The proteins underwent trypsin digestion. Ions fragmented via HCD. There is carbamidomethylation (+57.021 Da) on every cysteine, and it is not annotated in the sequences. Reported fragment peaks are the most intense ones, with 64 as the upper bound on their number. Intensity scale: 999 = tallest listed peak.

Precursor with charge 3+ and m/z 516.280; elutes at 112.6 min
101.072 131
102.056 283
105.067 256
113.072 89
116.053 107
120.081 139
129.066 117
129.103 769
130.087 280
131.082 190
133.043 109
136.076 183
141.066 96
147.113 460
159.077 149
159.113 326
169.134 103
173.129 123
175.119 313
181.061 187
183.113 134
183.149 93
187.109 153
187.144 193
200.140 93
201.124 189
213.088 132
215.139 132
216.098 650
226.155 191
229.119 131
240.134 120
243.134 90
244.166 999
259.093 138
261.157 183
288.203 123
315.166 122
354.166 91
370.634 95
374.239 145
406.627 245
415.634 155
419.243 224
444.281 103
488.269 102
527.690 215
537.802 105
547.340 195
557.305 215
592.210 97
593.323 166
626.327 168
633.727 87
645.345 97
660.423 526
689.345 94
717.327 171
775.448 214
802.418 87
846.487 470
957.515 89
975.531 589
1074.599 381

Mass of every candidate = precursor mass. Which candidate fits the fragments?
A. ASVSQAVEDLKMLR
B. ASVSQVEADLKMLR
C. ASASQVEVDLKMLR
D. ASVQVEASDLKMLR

Answer: B (ASVSQVEADLKMLR). The b and y ion matches total 10 for A, 13 for B, 7 for C and 8 for D.

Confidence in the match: 99%
Matched peaks: y8 975.531, y5 660.423, y7 846.487, y9 1074.599, y1 175.119, immonium E 102.056, y3 419.243, y6 775.448, y4 547.340, a2 131.082, y10-NH3^2+ 593.323, b2 159.077, immonium Q 101.072, y2 288.203, internal VSQ 315.166, b3-H2O 240.134, y9^2+ 537.802, y8^2+ 488.269, y11^2+ 645.345, b2-H2O 141.066, y8-H2O 957.515